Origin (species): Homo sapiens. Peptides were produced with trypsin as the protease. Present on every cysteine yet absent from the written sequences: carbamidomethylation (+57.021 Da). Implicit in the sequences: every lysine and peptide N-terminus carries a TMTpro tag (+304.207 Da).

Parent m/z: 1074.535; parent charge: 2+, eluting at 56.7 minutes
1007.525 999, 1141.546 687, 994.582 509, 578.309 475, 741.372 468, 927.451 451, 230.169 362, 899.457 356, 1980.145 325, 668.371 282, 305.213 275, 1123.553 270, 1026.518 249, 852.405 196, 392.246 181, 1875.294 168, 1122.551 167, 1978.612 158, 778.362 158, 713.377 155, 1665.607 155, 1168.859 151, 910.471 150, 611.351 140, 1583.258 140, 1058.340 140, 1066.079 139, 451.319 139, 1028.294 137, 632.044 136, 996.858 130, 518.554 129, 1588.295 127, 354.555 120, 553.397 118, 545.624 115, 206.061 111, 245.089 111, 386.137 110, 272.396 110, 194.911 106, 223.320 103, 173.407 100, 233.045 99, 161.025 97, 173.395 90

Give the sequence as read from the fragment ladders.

The precursor ion at m/z 1074.535 carries charge 2+, so its neutral mass is 2147.055 Da.

With water plus a proton (19.018) as the starting point, the y ladder from the C-terminus reads:
y1 451.319: +432.301 = K(+304.21)
y2 611.351: +160.032 = C(+57.02)
y3 668.371: +57.020 = G
y5 910.471: +242.100 = a gap (could be N + Q, in either order)
y6 1007.525: +97.054 = P
y7 1122.551: +115.026 = D
From the end of the y ladder to the whole peptide (MH+): 1025.51 = an unresolved gap

Beginning at a proton (1.007), read the b ions from the N-terminus:
b1 392.246: +391.239 = S with the terminal +304.21
b ion 578.309: +186.063 = a gap (could be W, or A + D, or E + G, in either order)
b ion 741.372: +163.063 = Y
b ion 927.451: +186.079 = W
b ion 1026.518: +99.067 = V
b ion 1141.546: +115.028 = D

Together the steps give S<186.063>YWVDP<242.100>GCK, with each open stretch written as its mass.

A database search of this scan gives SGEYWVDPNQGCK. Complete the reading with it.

Gap 186.063 -> GE (186.064)
Gap 242.100 -> NQ (242.102)
Peptide mass: 2147.060 Da (calculated).

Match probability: 0.99
Labelled peaks: 1007.525 -> y6 | 1141.546 -> b7 | 578.309 -> b3 | 741.372 -> b4 | 927.451 -> b5 | 899.457 -> a5 | 668.371 -> y3 | 305.213 -> intact tag | 1026.518 -> b6 | 392.246 -> b1 | 1122.551 -> y7 | 713.377 -> a4 | 910.471 -> y5 | 611.351 -> y2 | 451.319 -> y1